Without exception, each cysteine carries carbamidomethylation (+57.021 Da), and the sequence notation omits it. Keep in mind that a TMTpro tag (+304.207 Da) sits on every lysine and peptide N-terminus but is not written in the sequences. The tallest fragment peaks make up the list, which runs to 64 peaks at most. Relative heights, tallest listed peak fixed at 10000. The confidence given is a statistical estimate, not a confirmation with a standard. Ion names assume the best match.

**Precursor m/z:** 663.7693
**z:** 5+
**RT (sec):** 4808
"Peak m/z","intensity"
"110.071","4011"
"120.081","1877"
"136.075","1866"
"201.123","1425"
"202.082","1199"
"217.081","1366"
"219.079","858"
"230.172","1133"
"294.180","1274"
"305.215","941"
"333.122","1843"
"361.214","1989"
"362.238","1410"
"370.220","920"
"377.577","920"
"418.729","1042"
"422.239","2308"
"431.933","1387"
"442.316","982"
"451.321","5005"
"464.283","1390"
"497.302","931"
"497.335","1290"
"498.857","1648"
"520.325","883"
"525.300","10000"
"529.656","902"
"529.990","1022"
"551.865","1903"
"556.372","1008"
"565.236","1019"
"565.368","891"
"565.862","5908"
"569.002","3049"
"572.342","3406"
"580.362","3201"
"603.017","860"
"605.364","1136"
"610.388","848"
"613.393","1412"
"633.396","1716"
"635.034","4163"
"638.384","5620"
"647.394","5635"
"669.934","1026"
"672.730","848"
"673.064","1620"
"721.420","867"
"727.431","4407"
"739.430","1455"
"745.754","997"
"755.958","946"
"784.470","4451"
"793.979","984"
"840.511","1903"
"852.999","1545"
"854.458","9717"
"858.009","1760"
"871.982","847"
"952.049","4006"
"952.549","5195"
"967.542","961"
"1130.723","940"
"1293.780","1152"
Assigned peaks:
- y_1 +K, 451.321
- y_2++ +K, 442.316
- y_3++ +I, 498.857
- y_4++ +D, 556.372
- y_5++ +N, 613.393
- y_6++ +I, 669.934
- y_8++ +GD, 755.958
- y_9++ +G, 784.470
- y_10++ +H, 852.999
- y_10+++, 569.002
- y_12++ +PT, 952.049
- y_12+++, 635.034
- y_13+++ +I, 672.730
- b_1 +G, 362.238
- b_2 +Y, 525.300
- b_3 +L, 638.384
- b_4 +T, 739.430
- b_5 +D, 854.458
- b_6 +L, 967.542
- b_4-H2O, 721.420
- a_2, 497.302
- a_3, 610.388
- internal NS, 202.082
- internal TD, 217.081
- internal SM, 219.079
- internal NSM, 333.122
- internal PTHGGD, 565.236
- immonium H, 110.071
- immonium Y, 136.075
- whole tag, 305.215
- y_13+++ isotope, 673.064
- y_12++ isotope, 952.549
What it could be:
- GYLTDLNSMIPTHGGDINDIKK - 99%
PTMs: only the fixed ones | Elemental formula: C128[13C]21H243N31[15N]6O44S | Mass error: -1.8 ppm | Matched intensity: 59% | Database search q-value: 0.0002 | Protein: Pre-mRNA-processing factor 6 (PRPF6, O94906) | Position in protein: 272-293 | Taxon: Homo sapiens | Measured neutral mass: 3313.810 Da | Order not fixed by the main ion series: N7-M9, P11-T12, G15-D16

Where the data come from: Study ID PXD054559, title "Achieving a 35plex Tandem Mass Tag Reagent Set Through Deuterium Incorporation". The sample comes from Homo sapiens. Recorded for this sample: material: cells. The protease here was trypsin. The fragments were produced by HCD.